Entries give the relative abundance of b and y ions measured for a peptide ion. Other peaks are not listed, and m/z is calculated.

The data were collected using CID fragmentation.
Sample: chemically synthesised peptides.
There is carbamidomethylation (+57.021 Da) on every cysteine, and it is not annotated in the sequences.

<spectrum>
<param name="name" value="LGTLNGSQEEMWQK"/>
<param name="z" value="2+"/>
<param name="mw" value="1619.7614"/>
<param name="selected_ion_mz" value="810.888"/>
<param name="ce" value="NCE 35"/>
<Mz>272.1605 275.1714 385.2445 461.2507 489.7211 499.2875 533.2371 556.3090 592.2912 618.7693 675.3113 721.3338 725.8352 754.3459 771.3995 850.3763 900.4421 978.4349 1029.4847 1065.4669 1122.4884 1160.5253 1236.5314 1346.6045 1349.6155 1474.6631</Mz>
<height>7 10 7 52 2 14 29 5 55 10 24 43 21 21 12 36 5 38 14 38 100 21 93 17 5 21</height>
<label>"b3" "y2" "b4" "y3" "y7++" "b5" "y8++" "b6" "y4" "y10++" "y11++" "y5" "y12++" "y13++" "b8" "y6" "b9" "y7" "b10" "y8" "y9" "b11" "y10" "b12" "y11" "b13"</label>
</spectrum>

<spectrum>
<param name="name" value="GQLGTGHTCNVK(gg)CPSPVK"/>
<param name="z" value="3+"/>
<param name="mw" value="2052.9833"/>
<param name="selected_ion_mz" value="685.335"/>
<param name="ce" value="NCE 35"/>
<Mz>299.1714 343.2340 356.1928 376.6879 430.2660 456.7032 457.2405 465.2473 513.7247 514.7815 527.3188 563.2589 571.8030 651.3209 702.3421 752.3686 764.3432 770.8716 799.3823 812.8696 849.9061 856.3856 878.4169 904.9120 912.3992 929.4873 934.9589 954.4462 998.9882 1026.4421 1028.5558 1125.5106 1142.5986</Mz>
<height>4 4 1 1 2 3 2 3 2 4 10 6 6 5 3 2 6 4 9 1 7 3 100 2 3 10 90 8 2 2 2 3 2</height>
<label>"b3" "y3" "b4" "b8++" "y4" "b9++" "b5" "y7++" "b10++" "y8++" "y5" "b11++" "y9++" "b7" "y11++" "b8" "b13++" "y12++" "y13++" "b14++" "y14++" "b15++" "y15++" "b16++" "b9" "y7" "y16++" "b17++" "y17++" "b10" "y8" "b11" "y9"</label>
</spectrum>

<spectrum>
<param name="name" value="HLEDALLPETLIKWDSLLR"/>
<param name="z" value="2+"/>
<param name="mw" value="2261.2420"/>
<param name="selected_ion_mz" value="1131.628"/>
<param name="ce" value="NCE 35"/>
<Mz>488.3191 495.2198 566.2569 679.3409 735.9194 737.4192 789.4254 792.4250 849.0034 884.5220 887.9724 889.4778 917.5203 931.4883 942.0355 1006.5568 1018.5204 1030.6044 1044.5724 1063.0988 1119.5681 1143.6885 1232.6521 1244.7361 1345.7362 1373.7787 1470.8315 1473.8312 1583.9155 1696.9996 1768.0367 1774.9374 1883.0637 1975.0535</Mz>
<height>6 5 3 13 1 1 7 37 2 2 2 2 7 1 3 9 6 4 2 6 6 3 5 8 6 2 100 2 17 9 7 9 5 2</height>
<label>"y4" "b4" "b5" "b6" "y12++" "b13++" "y6" "b7" "y14++" "y15++" "b15++" "b8" "y7" "b16++" "y16++" "y17++" "b9" "y8" "b18++" "y18++" "b10" "y9" "b11" "y10" "b12" "y11" "y12" "b13" "y13" "y14" "y15" "b15" "y16" "b17"</label>
</spectrum>

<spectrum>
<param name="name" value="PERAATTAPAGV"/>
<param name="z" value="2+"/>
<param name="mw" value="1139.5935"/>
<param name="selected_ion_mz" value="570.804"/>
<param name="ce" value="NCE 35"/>
<Mz>246.1448 343.1976 383.2037 399.7089 414.2347 448.2352 454.2408 483.7538 512.2645 515.2824 525.2780 616.3301 626.3256 727.3734 798.4105 914.5054 966.5003 1023.5218</Mz>
<height>2 55 2 3 9 10 3 19 14 2 6 3 5 10 100 1 3 2</height>
<label>"y3" "y4" "b3" "b8++" "y5" "b9++" "b4" "b10++" "b11++" "y6" "b5" "y7" "b6" "b7" "b8" "y10" "b10" "b11"</label>
</spectrum>

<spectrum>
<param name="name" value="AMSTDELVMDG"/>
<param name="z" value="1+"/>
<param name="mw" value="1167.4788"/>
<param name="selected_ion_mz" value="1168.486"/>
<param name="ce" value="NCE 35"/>
<Mz>506.1915 534.2592 635.2341 663.3018 748.3182 778.3287 847.3866 879.3764 966.4084 978.4271 1093.4540</Mz>
<height>2 1 3 2 24 2 100 7 5 64 88</height>
<label>"b5" "y5" "b6" "y6" "b7" "y7" "b8" "y8" "y9" "b9" "b10"</label>
</spectrum>